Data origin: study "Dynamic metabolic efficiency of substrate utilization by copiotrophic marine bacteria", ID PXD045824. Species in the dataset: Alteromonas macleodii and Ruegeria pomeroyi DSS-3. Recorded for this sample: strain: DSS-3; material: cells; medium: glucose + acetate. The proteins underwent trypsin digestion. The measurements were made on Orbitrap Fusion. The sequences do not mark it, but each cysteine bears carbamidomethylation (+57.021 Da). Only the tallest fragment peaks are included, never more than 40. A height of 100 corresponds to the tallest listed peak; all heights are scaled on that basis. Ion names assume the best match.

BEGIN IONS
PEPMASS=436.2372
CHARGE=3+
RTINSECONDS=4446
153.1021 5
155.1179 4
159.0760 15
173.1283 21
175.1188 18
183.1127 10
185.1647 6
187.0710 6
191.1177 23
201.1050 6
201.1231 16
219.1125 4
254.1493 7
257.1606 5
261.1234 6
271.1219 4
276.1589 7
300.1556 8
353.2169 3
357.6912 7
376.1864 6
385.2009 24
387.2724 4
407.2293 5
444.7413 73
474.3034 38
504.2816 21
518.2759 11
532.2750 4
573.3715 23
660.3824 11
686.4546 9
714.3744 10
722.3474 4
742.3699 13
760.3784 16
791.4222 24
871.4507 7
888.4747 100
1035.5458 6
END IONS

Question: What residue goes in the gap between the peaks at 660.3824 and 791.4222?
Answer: The peaks are 131.0398 apart, matching methionine (M) with residue mass 131.0405.

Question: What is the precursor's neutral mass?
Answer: Subtract 1.00728 from the m/z and multiply the result by 3: 1305.690 Da.

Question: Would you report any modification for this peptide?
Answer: No, nothing to report.

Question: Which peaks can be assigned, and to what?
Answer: 407.2293 y3 | 504.2816 y4 | 660.3824 y5 | 791.4222 y6 | 888.4747 y7 | 444.7413 y7++ | 1035.5458 y8 | 518.2759 y8++ | 201.1231 b2 | 871.4507 y7-NH3 | 183.1127 b2-H2O | 254.1493 b3-H2O | 173.1283 a2 | 159.0760 int(SA) | 191.1177 int(AF-CO) | 219.1125 int(AF) | 261.1234 int(PY) | 385.2009 int(PMR) | 742.3699 int(PMRPPY)

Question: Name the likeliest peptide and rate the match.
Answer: LSAFPMRPPYK
Confidence: 0.99

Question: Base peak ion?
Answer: The ion at m/z 888.4747 is y7, corresponding to the last 7 residues (PMRPPYK), charge 1+.

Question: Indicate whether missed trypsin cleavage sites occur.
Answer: Zero missed sites.

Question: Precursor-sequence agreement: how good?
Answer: Error in ppm: -0.5 (calculated m/z 436.2374).